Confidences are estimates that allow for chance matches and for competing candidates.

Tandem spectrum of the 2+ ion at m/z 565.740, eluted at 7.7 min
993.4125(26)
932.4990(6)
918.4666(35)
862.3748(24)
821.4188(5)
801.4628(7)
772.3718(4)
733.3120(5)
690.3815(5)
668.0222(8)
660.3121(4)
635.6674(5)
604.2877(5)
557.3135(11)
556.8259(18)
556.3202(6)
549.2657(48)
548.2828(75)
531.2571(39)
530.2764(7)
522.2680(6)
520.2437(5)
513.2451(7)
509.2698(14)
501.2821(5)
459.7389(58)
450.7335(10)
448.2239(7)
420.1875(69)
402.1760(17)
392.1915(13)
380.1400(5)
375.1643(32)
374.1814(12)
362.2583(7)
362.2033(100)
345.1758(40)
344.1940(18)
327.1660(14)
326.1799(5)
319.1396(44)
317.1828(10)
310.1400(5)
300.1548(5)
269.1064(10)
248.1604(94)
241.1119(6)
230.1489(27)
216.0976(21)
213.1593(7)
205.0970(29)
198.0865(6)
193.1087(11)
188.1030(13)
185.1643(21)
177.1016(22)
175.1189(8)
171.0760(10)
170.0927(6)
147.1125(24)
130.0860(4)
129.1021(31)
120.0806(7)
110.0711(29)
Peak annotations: 175.1189 y1, 604.2877 y5, 862.3748 y7, 993.4125 y8, 269.1064 b2, 380.1400 b3-H2O, 241.1119 a2, 110.0711 immonium H
Shortlist:
1. HMEEAC(pam)SPR, probability 30%
Neutral mass: 1129.465 Da

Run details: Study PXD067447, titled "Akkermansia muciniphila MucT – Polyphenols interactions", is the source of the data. The sample originates from Akkermansia muciniphila ATCC BAA-835. Conditions of this sample: strain: MucT (ATCC BAA-835); material: cells; medium: basal medium; treatment: vehicle control; time: 12 h. Digestion: trypsin. The instrument was Orbitrap Exploris 480, and the fragmentation method was HCD.